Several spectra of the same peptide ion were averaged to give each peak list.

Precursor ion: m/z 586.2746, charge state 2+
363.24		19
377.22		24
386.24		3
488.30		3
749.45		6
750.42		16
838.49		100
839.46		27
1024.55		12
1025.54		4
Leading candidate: FWAQYVDDK
Confidence: 0.99
Calculated monoisotopic mass: 1170.5346 Da
Explained intensity: 86%
Order taken from the database: A3-K9
Labelled peaks:
363.24		19 = unassigned
377.22		24 = y3 or a3
386.24		3 = unassigned
488.30		3 = unassigned
749.45		6 = y6-H2O
750.42		16 = y6-NH3
838.49		100 = y7
839.46		27 = y7 iso1
1024.55		12 = y8
1025.54		4 = unassigned

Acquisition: The biological material was derived from Zea mays. Fragmentation method: HCD. Fragment tolerance: 0.5 m/z.